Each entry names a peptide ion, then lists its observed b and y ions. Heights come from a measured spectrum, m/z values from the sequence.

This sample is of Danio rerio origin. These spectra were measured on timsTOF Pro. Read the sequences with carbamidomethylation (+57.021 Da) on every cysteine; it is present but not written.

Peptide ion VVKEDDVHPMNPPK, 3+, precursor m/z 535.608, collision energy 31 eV
244.166 43 y2
341.218 56 y3
393.206 17 b7++
410.710 37 y7++
455.261 27 y4
460.245 45 y8++
571.309 30 b5
575.271 53 y10++
575.782 57 b10++
586.302 27 y5
639.793 48 y11++
683.354 100 y6
686.336 23 b6
703.840 73 y12++
753.375 9 y13++
820.413 29 y7

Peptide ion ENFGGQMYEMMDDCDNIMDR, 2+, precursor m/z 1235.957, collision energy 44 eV
290.146 76 y2
391.161 31 b3
421.186 100 y3
448.183 68 b4
505.204 27 b5
534.270 22 y4
633.263 33 b6
648.313 25 y5
763.340 49 y6
764.303 40 b7
923.371 25 y7
927.367 59 b8
1038.398 43 y8
1056.409 59 b9
1153.425 23 y9
1187.450 10 b10
1284.465 25 y10
1318.490 10 b11
1415.506 15 y11

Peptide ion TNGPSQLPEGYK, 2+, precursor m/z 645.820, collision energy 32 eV
216.098 11 b2
273.119 10 b3
310.176 3 y2
367.198 18 y3
370.172 6 b4
457.204 15 b5
496.240 10 y4
585.263 8 b6
593.293 100 y5
698.347 13 b7
706.377 39 y6
834.436 13 y7
921.468 17 y8
1018.520 12 y9
1075.542 7 y10

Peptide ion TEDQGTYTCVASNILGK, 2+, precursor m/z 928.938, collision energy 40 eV
317.218 48 y3
346.124 51 b3
474.183 57 b4
531.205 51 b5
544.345 30 y5
631.377 100 y6
632.252 35 b6
702.414 26 y7
795.316 28 b7
801.483 26 y8
961.514 27 y9
1062.561 26 y10
1326.672 11 y12

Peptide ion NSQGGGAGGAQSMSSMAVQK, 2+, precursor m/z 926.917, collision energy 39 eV
275.171 66 y2
330.141 85 b3
374.240 71 y3
387.162 100 b4
444.184 69 b5
445.277 92 y4
501.205 44 b6
572.242 69 b7
576.317 66 y5
629.264 42 b8
663.349 39 y6
686.285 94 b9
750.381 53 y7
757.322 23 b10
881.422 81 y8
885.381 37 b11
968.454 26 y9
972.413 21 b12
1096.513 16 y10
1103.453 35 b13
1167.550 31 y11
1224.571 23 y12
1281.593 18 y13
1578.664 32 b18

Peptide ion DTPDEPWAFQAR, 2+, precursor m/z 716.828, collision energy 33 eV
217.082 45 b2
314.135 51 b3
374.215 37 y3
429.162 37 b4
521.283 8 y4
558.204 36 b5
592.320 68 y5
655.257 30 b6
778.399 53 y6
875.452 100 y7
912.373 9 b8
1004.495 7 y8
1119.522 56 y9
1216.575 16 y10

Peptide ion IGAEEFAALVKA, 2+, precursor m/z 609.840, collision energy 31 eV
218.150 15 y2
242.150 28 b3
317.218 23 y3
371.193 36 b4
430.302 24 y4
500.235 23 b5
501.340 44 y5
572.377 20 y6
647.304 1 b6
718.341 19 b7
719.445 100 y7
789.378 37 b8
848.488 63 y8
902.462 11 b9
977.530 52 y9
1001.530 3 b10
1048.567 9 y10
1105.589 23 y11

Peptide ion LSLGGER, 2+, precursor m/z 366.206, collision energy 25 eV
361.183 34 y3
418.204 87 y4
428.250 23 b5
531.289 77 y5
618.321 100 y6